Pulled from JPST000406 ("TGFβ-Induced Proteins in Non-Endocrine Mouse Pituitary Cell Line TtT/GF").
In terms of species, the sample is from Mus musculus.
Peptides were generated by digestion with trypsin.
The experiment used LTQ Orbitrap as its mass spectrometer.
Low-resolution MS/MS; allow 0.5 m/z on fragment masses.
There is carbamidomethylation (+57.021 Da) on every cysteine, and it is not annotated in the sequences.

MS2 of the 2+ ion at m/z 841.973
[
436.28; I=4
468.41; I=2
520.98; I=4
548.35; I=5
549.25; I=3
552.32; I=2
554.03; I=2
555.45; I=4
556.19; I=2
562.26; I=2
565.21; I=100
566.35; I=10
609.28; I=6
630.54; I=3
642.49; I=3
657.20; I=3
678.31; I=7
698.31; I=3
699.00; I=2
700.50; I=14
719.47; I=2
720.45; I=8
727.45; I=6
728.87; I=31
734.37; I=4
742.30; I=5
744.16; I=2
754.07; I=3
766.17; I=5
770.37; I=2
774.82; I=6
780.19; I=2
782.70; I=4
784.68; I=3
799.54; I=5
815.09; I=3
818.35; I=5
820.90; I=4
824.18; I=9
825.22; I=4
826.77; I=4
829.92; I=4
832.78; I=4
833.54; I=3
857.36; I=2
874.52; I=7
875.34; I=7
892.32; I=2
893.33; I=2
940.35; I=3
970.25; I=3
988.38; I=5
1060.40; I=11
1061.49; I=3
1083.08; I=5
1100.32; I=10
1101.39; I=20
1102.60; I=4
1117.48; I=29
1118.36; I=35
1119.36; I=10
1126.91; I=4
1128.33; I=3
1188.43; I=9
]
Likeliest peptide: LLGPNAGPDGLIPWTR(+6)
How sure: 99%
Modified residues: a heavy SILAC label on R16; Formula: C71[13C]6H121N21O21; Theoretical neutral mass: 1681.9247 Da; Cleavages seen: 8 of 15; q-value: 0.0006; Protein match: Signal transducer and activator of transcription 1 (Stat1, P42225); Residues: 526-541; Measured neutral mass: 1681.931 Da; Order not shown by the fragments: P4-N5, P8-G10, P13-R16
Labelled peaks: 565.21 [y4], 678.31 [y5], 1060.40 [y9], 1117.48 [y10], 1188.43 [y11], 700.50 [y13(2+)], 728.87 [y14(2+)], 892.32 [b10], 1118.36 [b12], 818.35 [b9-NH3], 988.38 [b11-NH3], 1101.39 [b12-NH3], 1100.32 [b12-H2O or y10-NH3], 1061.49 [y9+i], 1119.36 [b12+i]